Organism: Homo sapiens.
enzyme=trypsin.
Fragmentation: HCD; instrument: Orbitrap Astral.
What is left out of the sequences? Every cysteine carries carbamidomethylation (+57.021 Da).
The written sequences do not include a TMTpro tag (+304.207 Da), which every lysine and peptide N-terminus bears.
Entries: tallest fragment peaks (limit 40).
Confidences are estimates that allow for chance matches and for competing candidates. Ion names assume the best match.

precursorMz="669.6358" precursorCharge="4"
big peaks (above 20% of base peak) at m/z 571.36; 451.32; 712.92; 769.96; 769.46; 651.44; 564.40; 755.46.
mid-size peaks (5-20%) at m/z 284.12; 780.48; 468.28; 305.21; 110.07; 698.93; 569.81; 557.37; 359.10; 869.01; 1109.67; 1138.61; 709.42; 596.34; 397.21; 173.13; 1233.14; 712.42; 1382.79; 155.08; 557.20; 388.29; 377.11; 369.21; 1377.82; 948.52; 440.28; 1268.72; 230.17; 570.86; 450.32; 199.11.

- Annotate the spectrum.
  571.36 -> b5++; 451.32 -> y1; 712.92 -> b8++; 769.96 -> b9++ M+1; 769.46 -> b9++; 651.44 -> y3; 564.40 -> y2; 284.12 -> internal PGE; 780.48 -> y4; 468.28 -> b1; 305.21 -> intact tag; 569.81 -> y7++; 359.10 -> internal CES-H2O; 1138.61 -> y7; 709.42 -> b4; 596.34 -> b3; 397.21 -> internal PGEL; 155.08 -> internal PG; 377.11 -> internal CES; 948.52 -> b12++; 440.28 -> a1; 199.11 -> internal PT

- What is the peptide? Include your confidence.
  1) YAGLKPGELPTCESLK - 0.99

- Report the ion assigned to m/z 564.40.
  m/z 564.40 corresponds to y2, i.e. the last 2 residues (LK), charge 1+.

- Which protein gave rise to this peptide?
  Phosphoglycerate mutase 2 (PGAM2, P15259), residues 142 to 157.

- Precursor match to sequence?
  The m/z calculates to 669.6369, so the error is -1.7 ppm.